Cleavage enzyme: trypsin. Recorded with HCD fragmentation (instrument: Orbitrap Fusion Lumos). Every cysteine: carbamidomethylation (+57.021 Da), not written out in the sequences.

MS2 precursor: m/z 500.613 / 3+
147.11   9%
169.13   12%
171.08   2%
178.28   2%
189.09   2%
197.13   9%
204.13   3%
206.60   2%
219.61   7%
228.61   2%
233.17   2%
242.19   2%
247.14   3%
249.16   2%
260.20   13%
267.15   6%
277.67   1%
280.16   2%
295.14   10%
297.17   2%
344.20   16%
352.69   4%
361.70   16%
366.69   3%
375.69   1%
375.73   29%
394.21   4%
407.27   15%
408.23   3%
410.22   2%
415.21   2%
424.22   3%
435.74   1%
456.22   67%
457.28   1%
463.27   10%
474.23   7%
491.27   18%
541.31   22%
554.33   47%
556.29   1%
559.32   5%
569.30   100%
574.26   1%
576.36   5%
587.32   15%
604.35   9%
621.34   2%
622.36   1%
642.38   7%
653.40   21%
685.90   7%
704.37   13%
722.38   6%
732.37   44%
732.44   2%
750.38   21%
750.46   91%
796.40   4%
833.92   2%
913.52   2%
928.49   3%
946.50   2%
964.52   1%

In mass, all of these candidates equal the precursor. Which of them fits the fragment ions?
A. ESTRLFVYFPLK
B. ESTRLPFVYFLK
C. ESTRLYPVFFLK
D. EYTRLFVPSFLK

Choice C, ESTRLYPVFFLK. Count the b and y ions that match: 7 for A, 9 for B, 18 for C and 5 for D.

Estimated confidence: confident, 99%
Labelled peaks: 147.11 is y1 | 169.13 is internal PV-CO | 189.09 is a2 | 197.13 is internal PV | 204.13 is y3^2+ | 228.61 is b4-H2O^2+ | 242.19 is y2-H2O | 247.14 is internal VF | 260.20 is y2 | 267.15 is internal FF-CO | 277.67 is y4^2+ | 295.14 is internal FF | 344.20 is internal PVF | 366.69 is b6-H2O^2+ | 375.69 is b6^2+ | 375.73 is y6^2+ | 394.21 is internal VFF | 407.27 is y3 | 408.23 is internal FFL | 415.21 is b7-H2O^2+ | 424.22 is b7^2+ | 456.22 is b4-H2O | 474.23 is b4 | 491.27 is internal PVFF | 554.33 is y4 | 559.32 is a5 | 569.30 is b5-H2O | 587.32 is b5 | 604.35 is internal PVFFL | 642.38 is y10^2+ | 653.40 is y5 | 685.90 is y11^2+ | 722.38 is a6 | 732.37 is b6-H2O | 750.38 is b6 | 750.46 is y6 | 913.52 is y7 | 928.49 is b8-H2O | 946.50 is b8